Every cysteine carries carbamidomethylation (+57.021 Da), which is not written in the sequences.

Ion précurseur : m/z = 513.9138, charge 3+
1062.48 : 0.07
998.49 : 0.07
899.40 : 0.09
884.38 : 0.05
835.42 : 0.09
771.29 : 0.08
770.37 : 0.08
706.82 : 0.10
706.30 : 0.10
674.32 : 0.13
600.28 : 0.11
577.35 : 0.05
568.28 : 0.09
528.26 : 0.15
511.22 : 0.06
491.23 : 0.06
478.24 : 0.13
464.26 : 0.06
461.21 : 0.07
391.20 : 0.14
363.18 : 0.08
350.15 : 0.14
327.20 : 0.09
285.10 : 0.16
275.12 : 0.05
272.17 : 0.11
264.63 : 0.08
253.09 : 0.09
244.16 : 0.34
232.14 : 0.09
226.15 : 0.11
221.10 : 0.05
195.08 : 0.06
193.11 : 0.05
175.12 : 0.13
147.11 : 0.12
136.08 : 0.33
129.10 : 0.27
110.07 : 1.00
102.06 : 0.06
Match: KPDHYEEIHM(ox)PK
Reliability: 99%
Mods: oxidation on M10 | Formula: C68H102N18O21S | Theoretical neutral mass: 1538.7188 Da | Bonds covered: 8 of 11 | Precursor neutral mass: 1538.720 Da | Stretches of unproven order: K1-P2, Y5-E7
Fragment annotation: 147.11 is y1 | 244.16 is y2 | 391.20 is y3 | 528.26 is y4 | 264.63 is y4++ | 1062.48 is y8 | 600.28 is y9++ | 226.15 is b2 | 478.24 is b4 | 899.40 is b7 | 129.10 is y1-H2O | 327.20 is y3-CH4SO | 464.26 is y4-CH4SO | 577.35 is y5-CH4SO | 998.49 is y8-CH4SO | 568.28 is y9-CH4SO++ | 461.21 is b4-NH3 | 770.37 is p++ | 253.09 is internal-DH | 285.10 is internal-HM(ox) | 350.15 is internal-PDH | 771.29 is internal-PDHYEE | 102.06 is E immonium | 110.07 is H immonium | 136.08 is Y immonium

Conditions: Proteins were digested with trypsin. Setup: Q Exactive HF, HCD.